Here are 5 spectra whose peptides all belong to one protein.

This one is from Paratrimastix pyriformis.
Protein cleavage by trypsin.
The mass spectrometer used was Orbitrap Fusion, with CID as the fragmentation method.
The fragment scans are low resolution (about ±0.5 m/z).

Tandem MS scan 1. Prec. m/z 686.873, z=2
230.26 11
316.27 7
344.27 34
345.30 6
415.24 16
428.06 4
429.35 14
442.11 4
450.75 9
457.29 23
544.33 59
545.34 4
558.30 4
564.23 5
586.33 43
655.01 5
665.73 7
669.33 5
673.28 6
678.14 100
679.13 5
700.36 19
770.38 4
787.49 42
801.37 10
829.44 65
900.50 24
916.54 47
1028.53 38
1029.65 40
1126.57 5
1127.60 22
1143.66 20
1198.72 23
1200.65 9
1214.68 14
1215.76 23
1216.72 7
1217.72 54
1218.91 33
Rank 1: [+229.1629]-NIENEAQVAR, confident
Peak annotations:
mz,ion
678.14,prec-H2O++
829.44,b5
544.33,y5
916.54,y8
586.33,b3
787.49,y7
1029.65,y9
1028.53,b7
344.27,b1
900.50,b6
1198.72,b9
457.29,b2
1127.60,b8
700.36,b4
429.35,a2
801.37,a5
316.27,a1
673.28,y6
558.30,a3
770.38,y7-NH3
545.34,y5 isotope

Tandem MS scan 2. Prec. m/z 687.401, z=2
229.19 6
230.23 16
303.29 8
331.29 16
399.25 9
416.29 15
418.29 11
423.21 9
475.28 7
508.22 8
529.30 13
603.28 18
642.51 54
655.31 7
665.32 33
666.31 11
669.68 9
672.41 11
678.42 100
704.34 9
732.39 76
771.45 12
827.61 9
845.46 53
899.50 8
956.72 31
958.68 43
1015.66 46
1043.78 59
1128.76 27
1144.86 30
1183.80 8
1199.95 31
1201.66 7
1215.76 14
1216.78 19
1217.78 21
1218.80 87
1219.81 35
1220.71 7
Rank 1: [+229.1629]-TSGQEIIGIAR, confident
Peak annotations:
mz,ion
678.42,prec-H2O++
732.39,b5
1043.78,y10
642.51,y6
845.46,b6
1015.66,b8
958.68,b7
1199.95,b10
956.72,y9
1128.76,b9
603.28,b4
331.29,b1
416.29,y4
529.30,y5
771.45,y7
418.29,b2
827.61,b6-H2O
399.25,y4-NH3
899.50,y8
303.29,a1
475.28,b3
229.19,y2-NH3

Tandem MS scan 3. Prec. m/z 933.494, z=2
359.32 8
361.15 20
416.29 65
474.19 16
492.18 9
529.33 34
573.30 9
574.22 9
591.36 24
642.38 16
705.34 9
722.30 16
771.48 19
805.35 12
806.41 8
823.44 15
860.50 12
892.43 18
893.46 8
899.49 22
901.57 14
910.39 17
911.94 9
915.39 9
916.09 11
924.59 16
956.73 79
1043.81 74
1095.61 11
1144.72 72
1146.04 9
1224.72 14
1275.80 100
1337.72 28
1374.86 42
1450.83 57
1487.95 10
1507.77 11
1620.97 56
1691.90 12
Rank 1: NYTLVMTSGQEIIGIAR, confident
Peak annotations:
mz,ion
1275.80,y12
956.73,y9
1043.81,y10
1144.72,y11
416.29,y4
1450.83,b13
1620.97,b15
1374.86,y13
529.33,y5
1337.72,b12
591.36,b5
899.49,y8
361.15,b3-H2O
771.48,y7
892.43,b8-H2O
910.39,b8
642.38,y6
924.59,prec-H2O++
474.19,b4-H2O
722.30,b6
823.44,b7
1224.72,b11
1691.90,b16
805.35,b7-H2O
1095.61,b10
1507.77,b14
1487.95,y14
492.18,b4
705.34,b6-NH3
574.22,b5-NH3
573.30,b5-H2O
359.32,y3

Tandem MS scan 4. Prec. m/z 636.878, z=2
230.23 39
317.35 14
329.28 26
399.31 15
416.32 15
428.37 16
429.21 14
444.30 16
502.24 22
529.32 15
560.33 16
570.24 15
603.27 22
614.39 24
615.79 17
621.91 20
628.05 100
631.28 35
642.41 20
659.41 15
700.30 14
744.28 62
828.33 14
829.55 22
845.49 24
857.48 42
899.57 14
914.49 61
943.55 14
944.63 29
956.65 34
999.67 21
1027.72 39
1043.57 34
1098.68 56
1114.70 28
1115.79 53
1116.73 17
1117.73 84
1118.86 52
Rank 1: [+229.1629]-SGQEIIGIAR, confident
Peak annotations:
mz,ion
628.05,prec-H2O++
744.28,b5
914.49,b7
1098.68,b9
857.48,b6
1027.72,b8
631.28,b4
956.65,y9
614.39,b4-NH3
502.24,b3
603.27,a4
642.41,y6
416.32,y4
399.31,y4-NH3
529.32,y5
899.57,y8

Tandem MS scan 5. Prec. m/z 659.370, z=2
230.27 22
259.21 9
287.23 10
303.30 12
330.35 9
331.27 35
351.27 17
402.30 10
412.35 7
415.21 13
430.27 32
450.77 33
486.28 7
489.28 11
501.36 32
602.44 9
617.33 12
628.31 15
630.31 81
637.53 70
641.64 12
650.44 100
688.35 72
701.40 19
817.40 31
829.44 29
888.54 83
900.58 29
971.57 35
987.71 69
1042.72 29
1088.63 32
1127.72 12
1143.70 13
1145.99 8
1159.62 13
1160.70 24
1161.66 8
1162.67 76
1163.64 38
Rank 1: [+229.1629]-TVAEAQAAATR, confident
Peak annotations:
mz,ion
650.44,prec-H2O++
888.54,y9
630.31,b4
688.35,y7
987.71,y10
331.27,b1
971.57,b8
430.27,b2
501.36,b3
817.40,y8
1042.72,b9
829.44,b6
900.58,b7
701.40,b5
1143.70,b10
617.33,y6
303.30,a1
489.28,y5
402.30,a2
259.21,y2-NH3
602.44,a4
330.35,y3-NH3
412.35,b2-H2O

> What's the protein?
Acetyl-CoA synthetase (PAPYR_6378, A0ABQ8UIG0).

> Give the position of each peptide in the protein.
TVAEAQAAATR (518-528), NIENEAQVAR (554-563), NYTLVMTSGQEIIGIAR (792-808), TSGQEIIGIAR (798-808), SGQEIIGIAR (799-808).

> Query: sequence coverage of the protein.
4%, that is 38 of 901 residues.